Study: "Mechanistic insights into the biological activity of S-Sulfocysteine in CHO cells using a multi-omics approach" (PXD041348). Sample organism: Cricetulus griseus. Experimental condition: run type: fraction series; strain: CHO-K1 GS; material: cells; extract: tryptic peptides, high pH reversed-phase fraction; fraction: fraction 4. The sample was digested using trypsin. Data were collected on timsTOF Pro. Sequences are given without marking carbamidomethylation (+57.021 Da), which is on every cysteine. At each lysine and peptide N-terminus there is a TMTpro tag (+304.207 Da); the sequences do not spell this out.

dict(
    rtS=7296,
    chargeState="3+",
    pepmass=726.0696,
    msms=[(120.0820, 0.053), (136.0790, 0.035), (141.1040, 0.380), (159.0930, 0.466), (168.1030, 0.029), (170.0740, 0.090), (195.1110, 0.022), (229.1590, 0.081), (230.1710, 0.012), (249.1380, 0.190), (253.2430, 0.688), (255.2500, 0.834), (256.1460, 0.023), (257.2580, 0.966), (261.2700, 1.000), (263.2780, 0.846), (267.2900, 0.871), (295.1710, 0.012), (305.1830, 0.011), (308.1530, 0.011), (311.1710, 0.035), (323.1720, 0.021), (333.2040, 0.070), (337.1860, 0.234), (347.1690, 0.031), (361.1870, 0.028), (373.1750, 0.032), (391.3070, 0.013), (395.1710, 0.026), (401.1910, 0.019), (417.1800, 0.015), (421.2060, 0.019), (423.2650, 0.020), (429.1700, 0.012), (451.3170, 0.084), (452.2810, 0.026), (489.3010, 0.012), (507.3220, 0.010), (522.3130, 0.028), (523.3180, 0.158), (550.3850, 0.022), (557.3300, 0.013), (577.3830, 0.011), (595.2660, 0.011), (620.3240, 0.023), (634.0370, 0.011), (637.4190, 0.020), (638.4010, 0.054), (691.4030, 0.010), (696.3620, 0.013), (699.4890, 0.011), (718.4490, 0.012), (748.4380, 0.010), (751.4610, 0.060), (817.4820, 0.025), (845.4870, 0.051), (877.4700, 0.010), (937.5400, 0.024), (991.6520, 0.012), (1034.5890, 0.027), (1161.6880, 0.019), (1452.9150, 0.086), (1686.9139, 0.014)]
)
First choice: FAPPQPAEPWNSVK (confidence 0.90)
Formula: C90[13C]14H156N20[15N]4O26
Theoretical neutral mass: 2175.1974 Da
Explained intensity: 13%
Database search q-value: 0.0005
Neutral mass: 2175.187 Da
Stretches of unproven order: P3-Q5, P6-E8
Ions assigned: 159.0930 [immonium W], 523.3180 [b2], 451.3170 [y1], 751.4610 [y4], 120.0820 [immonium F], 845.4870 [b5], 1034.5890 [y6], 452.2810 [b1], 817.4820 [a5], 937.5400 [y5], 550.3850 [y2], 637.4190 [y3]